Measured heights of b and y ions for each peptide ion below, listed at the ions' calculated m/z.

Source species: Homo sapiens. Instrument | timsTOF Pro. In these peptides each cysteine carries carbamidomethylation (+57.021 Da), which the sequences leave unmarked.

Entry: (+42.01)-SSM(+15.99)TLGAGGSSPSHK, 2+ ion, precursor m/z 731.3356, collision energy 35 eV
1) 217.082  100 (b2)
2) 1091.467  81 (b12)
3) 371.204  66 (y3)
4) 756.363  53 (y8)
5) 706.308  32 (b7)

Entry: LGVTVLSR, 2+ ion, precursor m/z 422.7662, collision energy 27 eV
1) 575.351  100 (y5)
2) 731.441  76 (y7)
3) 474.303  52 (y4)
4) 375.235  52 (y3)
5) 270.181  41 (b3)
6) 262.151  39 (y2)
7) 674.420  28 (y6)
8) 470.297  7 (b5)

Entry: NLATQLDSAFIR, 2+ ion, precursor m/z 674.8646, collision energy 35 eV
1) 593.341  100 (y5)
2) 228.134  82 (b2)
3) 1050.558  71 (y9)
4) 506.309  54 (y4)
5) 821.452  53 (y7)
6) 949.510  53 (y8)
7) 1121.595  53 (y10)
8) 708.367  50 (y6)
9) 400.219  47 (b4)
10) 288.203  44 (y2)
11) 435.271  34 (y3)
12) 299.171  33 (b3)
13) 528.278  24 (b5)
14) 914.458  18 (b9)